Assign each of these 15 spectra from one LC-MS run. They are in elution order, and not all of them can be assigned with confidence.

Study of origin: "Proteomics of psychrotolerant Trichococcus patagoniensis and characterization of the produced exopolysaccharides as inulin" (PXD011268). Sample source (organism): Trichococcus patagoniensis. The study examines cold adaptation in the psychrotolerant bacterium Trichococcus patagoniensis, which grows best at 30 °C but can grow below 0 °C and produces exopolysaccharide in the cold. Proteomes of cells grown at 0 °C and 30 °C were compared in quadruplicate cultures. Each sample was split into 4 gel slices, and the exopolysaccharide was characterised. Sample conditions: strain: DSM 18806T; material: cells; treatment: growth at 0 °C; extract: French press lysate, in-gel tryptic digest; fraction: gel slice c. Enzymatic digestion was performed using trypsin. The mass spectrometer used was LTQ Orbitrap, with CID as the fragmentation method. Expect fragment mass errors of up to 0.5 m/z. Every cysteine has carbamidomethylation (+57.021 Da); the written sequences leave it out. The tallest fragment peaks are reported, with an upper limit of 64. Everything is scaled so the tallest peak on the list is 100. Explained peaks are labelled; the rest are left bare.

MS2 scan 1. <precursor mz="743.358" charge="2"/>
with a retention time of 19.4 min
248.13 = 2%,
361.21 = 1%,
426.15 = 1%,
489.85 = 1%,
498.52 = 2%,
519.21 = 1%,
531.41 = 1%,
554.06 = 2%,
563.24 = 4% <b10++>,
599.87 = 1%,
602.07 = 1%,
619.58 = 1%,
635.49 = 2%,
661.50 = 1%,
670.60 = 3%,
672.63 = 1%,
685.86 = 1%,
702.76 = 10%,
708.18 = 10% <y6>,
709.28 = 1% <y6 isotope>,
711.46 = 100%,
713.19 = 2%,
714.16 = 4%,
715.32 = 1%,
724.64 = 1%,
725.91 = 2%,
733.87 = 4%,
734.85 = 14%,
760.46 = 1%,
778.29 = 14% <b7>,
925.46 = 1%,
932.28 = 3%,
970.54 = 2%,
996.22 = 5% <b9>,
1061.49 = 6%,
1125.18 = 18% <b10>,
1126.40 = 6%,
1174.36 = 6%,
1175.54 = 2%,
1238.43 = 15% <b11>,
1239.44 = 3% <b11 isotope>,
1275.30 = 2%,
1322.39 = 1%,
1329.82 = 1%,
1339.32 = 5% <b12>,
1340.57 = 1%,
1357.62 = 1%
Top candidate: RNM[+15.9949]TGSDFAEITK (prob. 0.99)
Bond coverage: 5 of 12

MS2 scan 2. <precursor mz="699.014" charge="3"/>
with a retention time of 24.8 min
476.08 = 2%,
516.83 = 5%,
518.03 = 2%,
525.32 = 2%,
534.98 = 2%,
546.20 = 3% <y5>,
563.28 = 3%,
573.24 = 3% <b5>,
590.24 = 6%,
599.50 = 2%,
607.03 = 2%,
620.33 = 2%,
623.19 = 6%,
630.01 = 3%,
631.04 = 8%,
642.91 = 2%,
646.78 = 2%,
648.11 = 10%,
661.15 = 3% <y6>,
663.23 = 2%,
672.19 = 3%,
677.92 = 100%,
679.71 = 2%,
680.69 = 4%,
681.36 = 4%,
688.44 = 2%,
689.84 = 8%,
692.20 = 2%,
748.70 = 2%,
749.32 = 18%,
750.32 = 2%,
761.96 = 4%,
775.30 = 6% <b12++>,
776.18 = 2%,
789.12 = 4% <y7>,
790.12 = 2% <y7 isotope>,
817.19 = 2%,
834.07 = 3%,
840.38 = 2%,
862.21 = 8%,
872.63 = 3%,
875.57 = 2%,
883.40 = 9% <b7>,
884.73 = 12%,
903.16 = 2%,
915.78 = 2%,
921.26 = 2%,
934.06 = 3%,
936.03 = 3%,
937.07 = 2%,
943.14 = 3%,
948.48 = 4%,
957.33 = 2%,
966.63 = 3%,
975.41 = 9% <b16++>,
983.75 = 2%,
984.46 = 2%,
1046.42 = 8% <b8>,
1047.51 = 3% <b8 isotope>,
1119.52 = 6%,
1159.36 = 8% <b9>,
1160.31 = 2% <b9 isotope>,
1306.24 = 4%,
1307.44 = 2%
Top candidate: TVTRDFYYLM[+15.9949]KDEAAQK (prob. 0.99)
Bond coverage: 8 of 16

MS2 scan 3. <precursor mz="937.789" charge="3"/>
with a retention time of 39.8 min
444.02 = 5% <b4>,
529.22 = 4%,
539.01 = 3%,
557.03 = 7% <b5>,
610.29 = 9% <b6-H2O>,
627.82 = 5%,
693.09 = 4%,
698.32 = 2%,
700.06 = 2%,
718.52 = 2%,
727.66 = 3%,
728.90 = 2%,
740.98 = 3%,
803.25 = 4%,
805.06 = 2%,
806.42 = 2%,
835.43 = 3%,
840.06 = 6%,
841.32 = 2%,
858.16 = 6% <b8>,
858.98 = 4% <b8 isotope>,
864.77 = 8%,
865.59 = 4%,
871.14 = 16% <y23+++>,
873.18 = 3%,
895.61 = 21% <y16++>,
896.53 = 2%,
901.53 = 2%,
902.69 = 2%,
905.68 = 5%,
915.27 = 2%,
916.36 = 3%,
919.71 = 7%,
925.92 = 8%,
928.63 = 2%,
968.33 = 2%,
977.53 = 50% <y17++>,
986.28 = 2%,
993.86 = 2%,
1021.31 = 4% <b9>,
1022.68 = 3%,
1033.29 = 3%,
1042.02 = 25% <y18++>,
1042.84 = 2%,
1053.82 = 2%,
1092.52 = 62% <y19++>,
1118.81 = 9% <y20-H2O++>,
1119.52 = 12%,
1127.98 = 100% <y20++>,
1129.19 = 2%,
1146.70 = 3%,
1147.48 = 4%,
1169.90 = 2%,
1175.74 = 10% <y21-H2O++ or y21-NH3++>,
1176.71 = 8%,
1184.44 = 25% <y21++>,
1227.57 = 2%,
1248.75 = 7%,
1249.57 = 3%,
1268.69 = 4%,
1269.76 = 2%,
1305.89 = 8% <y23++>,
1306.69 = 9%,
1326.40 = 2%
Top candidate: TVNEIATEYPEVTVDHLYVDAASM[+15.9949]K (prob. 0.90)
Bond coverage: 7 of 24

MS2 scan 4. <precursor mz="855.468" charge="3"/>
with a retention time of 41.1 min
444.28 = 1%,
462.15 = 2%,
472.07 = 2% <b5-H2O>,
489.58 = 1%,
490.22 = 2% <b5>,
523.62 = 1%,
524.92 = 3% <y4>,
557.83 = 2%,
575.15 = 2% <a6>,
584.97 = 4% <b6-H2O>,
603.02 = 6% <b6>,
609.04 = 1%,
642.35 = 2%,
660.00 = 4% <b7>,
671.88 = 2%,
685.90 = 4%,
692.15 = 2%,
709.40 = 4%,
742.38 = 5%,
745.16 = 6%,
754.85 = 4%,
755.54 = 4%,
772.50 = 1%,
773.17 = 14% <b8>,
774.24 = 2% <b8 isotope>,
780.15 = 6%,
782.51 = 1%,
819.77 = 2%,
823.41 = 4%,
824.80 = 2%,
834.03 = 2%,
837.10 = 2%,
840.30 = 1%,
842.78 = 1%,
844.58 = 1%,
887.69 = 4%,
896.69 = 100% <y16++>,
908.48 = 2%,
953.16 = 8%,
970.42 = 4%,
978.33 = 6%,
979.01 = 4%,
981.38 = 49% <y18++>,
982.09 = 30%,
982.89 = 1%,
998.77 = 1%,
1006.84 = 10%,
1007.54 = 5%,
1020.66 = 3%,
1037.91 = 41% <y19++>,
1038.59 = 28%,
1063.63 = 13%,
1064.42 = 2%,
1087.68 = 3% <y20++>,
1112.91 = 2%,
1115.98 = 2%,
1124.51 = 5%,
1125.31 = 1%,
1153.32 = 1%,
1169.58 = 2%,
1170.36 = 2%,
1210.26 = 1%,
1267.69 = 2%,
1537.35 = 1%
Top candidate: FGEGVIGLPGGCFLGPRPIDQHIK (prob. 0.90)
Bond coverage: 6 of 23

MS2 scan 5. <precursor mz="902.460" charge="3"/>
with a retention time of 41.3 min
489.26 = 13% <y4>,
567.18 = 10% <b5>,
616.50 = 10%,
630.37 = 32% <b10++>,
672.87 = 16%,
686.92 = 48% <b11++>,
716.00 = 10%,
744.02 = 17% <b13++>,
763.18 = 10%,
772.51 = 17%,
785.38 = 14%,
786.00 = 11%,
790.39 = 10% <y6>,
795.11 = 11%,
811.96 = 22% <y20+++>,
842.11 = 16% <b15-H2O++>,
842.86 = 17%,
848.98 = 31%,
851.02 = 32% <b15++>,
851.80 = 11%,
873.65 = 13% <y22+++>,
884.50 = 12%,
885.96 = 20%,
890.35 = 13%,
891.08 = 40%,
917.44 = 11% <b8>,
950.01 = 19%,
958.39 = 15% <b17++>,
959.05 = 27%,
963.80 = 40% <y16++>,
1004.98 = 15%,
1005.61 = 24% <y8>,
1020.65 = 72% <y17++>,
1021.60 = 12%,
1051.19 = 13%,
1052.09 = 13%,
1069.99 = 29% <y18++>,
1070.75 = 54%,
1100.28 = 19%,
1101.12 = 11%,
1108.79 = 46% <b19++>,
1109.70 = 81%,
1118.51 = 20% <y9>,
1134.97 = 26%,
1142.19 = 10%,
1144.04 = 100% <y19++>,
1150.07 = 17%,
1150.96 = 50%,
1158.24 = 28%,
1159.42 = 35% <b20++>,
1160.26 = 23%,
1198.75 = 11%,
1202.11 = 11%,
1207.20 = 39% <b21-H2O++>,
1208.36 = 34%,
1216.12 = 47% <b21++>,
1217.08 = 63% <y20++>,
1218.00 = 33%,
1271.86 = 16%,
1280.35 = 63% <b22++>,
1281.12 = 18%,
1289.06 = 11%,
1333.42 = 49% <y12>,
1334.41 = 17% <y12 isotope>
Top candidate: SGQFFVNHRWLGGTLTNWDTIQK (prob. 0.99)
Bond coverage: 17 of 22

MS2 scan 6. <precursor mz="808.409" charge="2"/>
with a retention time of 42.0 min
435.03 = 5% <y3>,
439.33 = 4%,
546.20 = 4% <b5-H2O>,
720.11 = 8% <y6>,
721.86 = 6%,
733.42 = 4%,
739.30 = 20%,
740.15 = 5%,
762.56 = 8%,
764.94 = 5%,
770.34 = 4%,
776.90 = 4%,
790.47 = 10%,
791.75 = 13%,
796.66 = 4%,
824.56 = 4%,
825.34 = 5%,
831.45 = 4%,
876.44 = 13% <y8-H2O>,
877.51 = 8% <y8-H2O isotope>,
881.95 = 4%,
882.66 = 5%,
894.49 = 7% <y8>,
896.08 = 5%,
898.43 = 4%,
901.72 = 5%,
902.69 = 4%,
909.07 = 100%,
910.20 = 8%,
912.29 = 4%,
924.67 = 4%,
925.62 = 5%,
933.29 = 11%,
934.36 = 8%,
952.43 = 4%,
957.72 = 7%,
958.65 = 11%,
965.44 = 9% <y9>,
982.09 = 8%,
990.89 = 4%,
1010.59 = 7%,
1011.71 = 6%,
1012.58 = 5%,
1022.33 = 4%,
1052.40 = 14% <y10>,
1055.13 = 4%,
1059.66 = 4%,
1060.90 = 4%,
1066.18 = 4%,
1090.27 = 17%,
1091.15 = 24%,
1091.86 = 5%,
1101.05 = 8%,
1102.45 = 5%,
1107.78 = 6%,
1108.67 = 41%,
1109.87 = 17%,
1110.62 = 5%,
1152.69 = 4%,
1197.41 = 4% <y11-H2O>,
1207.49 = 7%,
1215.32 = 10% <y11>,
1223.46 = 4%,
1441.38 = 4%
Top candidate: ESLAYSASSGLDFLR (prob. 0.99)
Bond coverage: 6 of 14

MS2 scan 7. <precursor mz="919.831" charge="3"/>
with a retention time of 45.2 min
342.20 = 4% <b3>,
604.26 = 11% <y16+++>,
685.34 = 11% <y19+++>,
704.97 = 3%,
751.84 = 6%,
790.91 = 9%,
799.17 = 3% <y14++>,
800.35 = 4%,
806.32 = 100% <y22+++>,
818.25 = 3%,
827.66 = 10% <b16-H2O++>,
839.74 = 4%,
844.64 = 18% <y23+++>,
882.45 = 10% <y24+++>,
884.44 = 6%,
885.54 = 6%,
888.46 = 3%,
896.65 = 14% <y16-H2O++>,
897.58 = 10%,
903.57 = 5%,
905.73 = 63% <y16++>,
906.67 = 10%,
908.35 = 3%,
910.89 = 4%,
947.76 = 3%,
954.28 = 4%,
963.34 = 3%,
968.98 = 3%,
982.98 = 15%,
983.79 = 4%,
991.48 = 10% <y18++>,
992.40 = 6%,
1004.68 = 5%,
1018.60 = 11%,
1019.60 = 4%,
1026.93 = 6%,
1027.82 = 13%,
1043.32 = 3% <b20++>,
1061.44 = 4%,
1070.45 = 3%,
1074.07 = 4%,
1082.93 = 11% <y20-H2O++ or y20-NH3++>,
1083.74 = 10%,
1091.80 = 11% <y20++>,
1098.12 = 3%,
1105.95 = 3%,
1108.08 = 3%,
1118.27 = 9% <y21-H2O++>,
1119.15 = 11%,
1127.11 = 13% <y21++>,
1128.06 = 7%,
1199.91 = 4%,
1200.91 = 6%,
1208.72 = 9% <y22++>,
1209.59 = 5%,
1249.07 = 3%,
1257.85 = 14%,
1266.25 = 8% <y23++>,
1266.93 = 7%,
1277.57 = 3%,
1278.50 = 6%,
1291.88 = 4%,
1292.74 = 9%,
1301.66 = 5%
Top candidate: LLDYAEAGDNVGALLRGVTREQIQR (prob. 0.99)
Bond coverage: 10 of 24

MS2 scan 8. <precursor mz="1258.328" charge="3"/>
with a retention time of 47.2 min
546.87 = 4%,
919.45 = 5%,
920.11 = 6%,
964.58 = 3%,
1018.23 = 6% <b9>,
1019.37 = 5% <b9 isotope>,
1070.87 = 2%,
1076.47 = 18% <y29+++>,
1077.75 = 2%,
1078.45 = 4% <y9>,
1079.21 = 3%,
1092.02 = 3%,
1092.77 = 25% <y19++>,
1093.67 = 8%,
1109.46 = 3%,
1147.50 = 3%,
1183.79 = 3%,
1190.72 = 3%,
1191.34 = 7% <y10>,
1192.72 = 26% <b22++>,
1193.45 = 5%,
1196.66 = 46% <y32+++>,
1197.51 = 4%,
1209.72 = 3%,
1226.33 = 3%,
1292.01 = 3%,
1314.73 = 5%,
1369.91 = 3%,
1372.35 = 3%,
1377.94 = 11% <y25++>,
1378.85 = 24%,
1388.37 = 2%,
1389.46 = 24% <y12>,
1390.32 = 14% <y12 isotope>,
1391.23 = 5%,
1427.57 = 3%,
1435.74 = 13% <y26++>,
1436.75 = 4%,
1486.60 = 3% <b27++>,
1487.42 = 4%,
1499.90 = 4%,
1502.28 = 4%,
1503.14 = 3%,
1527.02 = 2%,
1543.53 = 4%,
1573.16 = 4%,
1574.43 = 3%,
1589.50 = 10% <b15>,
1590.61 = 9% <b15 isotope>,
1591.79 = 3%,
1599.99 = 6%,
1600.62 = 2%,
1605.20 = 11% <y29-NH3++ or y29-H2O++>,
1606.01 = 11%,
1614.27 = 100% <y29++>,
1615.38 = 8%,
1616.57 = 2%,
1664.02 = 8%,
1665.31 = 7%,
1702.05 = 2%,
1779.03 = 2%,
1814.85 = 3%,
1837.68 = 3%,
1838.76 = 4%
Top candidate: ADFNVPMKDGAITNDNRIVQALPTINYLIENNAK (prob. 0.90)
Bond coverage: 9 of 33

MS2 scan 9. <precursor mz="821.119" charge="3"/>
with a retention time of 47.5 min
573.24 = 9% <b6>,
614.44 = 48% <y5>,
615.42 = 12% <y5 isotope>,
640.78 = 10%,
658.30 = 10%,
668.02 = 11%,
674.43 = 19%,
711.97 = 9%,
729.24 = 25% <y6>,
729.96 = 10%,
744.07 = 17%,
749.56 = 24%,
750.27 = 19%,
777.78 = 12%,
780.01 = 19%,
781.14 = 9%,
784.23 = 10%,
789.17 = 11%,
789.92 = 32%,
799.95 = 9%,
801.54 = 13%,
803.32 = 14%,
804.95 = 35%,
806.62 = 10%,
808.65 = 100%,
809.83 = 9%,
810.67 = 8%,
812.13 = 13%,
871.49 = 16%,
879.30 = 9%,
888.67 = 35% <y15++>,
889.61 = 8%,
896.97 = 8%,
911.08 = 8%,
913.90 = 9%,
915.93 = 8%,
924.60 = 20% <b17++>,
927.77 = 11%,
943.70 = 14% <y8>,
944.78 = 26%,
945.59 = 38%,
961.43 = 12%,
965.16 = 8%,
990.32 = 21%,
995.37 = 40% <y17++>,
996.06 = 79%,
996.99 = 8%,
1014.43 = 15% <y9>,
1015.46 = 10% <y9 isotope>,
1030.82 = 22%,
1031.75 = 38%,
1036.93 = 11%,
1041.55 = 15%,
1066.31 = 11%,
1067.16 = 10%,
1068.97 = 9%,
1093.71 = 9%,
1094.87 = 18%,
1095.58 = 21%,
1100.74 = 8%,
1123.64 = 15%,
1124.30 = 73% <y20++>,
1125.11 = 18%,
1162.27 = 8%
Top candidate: LTDAATLEEDKLFATLDPLTRK (prob. 0.99)
Bond coverage: 8 of 21

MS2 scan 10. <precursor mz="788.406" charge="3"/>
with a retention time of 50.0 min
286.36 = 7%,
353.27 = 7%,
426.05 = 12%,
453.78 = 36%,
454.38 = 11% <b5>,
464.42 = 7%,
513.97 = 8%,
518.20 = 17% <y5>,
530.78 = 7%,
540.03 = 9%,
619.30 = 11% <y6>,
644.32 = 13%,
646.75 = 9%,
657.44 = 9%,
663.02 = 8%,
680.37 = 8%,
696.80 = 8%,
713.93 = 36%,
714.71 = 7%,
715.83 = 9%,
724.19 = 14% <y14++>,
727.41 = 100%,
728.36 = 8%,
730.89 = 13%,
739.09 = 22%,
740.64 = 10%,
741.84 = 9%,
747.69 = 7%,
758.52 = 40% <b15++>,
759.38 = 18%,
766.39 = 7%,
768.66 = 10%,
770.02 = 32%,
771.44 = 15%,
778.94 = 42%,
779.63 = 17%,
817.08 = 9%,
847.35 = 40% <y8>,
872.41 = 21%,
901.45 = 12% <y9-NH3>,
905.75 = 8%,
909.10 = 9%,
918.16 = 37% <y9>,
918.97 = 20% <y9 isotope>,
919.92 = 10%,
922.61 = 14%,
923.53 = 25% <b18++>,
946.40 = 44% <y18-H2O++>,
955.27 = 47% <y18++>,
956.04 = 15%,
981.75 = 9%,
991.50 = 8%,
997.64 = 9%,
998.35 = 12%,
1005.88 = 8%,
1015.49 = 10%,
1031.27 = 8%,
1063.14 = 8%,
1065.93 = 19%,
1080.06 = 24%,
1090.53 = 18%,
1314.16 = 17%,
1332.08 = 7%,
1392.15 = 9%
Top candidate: IGLAVPAYMDVDSIADLTDQAGK (prob. 0.90)
Bond coverage: 6 of 22

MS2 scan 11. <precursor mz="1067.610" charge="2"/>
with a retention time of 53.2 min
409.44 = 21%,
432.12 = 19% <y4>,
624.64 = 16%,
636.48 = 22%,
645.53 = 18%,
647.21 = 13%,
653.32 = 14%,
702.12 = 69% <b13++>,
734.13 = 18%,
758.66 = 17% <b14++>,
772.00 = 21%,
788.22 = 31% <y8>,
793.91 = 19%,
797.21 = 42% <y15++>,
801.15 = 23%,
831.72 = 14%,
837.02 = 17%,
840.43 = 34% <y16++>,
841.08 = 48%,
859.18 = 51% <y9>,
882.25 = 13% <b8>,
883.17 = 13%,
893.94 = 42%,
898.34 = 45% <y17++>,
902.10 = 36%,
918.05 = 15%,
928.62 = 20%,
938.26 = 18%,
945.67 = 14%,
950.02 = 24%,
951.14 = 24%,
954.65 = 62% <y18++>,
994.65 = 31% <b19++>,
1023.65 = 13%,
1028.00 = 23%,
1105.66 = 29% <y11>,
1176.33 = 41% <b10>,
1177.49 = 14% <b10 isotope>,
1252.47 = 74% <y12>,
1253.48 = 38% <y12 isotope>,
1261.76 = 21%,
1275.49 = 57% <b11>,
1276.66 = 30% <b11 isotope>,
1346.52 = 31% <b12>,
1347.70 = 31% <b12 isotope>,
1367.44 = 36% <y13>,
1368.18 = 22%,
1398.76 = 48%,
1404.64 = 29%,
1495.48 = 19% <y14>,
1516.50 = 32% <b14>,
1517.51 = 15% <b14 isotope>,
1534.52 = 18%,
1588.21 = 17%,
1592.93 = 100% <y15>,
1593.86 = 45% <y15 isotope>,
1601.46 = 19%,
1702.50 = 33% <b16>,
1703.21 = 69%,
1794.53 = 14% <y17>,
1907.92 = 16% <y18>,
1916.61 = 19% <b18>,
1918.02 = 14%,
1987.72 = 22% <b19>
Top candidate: LIIDSPKDFFVAGLADTLAK (prob. 0.90)
Bond coverage: 16 of 19

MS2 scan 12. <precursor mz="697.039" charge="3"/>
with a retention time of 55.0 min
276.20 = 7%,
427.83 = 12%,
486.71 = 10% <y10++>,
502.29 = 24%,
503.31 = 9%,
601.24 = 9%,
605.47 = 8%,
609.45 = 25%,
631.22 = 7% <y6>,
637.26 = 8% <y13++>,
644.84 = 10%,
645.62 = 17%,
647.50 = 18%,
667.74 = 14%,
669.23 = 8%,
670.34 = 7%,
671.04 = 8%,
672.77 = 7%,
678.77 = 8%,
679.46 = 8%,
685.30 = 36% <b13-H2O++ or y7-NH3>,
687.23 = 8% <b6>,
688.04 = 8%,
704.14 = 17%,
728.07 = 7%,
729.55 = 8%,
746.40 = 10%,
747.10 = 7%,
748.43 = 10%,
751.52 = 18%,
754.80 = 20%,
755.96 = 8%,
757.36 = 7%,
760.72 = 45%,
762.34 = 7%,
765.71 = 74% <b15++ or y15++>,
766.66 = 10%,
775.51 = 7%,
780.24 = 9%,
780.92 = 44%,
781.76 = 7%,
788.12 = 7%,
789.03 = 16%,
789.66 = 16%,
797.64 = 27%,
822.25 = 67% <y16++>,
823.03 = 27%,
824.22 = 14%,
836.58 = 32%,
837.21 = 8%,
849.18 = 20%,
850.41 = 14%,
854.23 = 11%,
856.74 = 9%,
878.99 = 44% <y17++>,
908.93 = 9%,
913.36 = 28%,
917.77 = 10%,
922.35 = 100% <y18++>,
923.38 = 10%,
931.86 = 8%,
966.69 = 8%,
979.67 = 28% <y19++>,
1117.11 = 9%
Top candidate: MNSLLQEMGIAAKAAANSLR (prob. 0.90)
Bond coverage: 8 of 19

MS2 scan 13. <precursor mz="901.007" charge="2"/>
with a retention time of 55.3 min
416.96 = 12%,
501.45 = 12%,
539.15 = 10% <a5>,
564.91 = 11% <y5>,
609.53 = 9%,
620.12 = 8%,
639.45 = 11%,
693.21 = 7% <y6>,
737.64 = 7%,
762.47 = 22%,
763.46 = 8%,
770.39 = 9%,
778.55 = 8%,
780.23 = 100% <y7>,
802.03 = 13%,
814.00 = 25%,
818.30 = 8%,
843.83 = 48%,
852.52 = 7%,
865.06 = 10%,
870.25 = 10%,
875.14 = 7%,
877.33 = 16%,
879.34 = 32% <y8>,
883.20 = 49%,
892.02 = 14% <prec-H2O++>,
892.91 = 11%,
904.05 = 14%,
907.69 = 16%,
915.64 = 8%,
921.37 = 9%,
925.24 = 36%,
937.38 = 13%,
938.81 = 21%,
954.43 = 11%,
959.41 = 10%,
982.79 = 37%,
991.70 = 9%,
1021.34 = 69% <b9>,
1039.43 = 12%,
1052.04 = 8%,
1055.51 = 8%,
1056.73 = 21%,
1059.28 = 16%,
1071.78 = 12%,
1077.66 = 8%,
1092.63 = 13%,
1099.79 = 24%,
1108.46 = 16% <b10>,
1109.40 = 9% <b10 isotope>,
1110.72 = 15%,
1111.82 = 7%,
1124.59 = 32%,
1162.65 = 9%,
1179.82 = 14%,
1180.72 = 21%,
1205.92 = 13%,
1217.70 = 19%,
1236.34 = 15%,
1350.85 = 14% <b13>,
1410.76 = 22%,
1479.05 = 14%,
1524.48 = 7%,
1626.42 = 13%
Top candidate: VLQIIELLVSQGGEM[+15.9949]R (prob. 0.45)

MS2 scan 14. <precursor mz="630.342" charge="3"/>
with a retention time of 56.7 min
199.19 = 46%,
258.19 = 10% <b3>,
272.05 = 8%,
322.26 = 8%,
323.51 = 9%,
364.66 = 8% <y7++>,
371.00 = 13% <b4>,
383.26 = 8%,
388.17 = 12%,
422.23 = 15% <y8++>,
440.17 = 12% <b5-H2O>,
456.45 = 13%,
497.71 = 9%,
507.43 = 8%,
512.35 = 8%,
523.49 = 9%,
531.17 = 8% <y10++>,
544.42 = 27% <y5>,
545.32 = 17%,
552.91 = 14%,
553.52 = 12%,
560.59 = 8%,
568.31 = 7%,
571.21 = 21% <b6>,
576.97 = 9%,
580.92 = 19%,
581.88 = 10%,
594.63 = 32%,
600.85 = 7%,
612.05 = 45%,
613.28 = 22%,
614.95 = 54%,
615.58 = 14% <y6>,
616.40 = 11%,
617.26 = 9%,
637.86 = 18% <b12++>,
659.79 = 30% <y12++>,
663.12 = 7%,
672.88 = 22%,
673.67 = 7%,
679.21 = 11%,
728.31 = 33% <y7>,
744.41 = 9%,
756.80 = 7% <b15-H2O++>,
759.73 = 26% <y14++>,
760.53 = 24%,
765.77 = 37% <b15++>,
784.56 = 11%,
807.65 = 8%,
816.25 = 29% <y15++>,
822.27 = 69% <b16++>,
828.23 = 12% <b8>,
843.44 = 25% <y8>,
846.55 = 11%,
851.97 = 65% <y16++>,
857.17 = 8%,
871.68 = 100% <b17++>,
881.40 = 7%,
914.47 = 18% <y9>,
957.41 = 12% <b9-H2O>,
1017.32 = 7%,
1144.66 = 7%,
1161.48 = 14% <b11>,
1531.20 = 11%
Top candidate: GEALSIEQFADLANALVK (prob. 0.99)
Bond coverage: 13 of 17

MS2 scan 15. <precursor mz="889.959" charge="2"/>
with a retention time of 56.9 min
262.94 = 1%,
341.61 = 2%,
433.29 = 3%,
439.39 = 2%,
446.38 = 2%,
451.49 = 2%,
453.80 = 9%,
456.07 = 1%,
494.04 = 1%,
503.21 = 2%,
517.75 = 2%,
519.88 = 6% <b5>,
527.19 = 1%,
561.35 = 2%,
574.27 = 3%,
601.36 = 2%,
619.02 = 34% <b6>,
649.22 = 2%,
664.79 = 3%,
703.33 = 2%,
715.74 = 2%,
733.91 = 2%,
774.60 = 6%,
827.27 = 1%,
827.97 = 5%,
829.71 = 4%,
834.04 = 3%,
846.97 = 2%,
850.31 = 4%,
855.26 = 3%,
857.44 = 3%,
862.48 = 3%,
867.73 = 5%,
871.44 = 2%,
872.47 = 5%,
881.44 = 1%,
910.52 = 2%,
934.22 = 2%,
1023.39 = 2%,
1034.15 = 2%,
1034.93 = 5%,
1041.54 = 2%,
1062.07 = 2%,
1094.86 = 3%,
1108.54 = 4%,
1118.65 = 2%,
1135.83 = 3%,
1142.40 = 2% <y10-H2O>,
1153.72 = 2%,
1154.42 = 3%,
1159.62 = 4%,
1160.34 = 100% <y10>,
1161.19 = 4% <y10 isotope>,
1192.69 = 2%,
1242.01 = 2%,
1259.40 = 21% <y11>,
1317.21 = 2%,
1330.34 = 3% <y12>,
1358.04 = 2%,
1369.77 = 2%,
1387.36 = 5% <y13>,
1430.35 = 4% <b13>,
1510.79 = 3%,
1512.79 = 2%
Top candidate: DFEGAVPDLLMELTTK (prob. 0.90)
Bond coverage: 5 of 15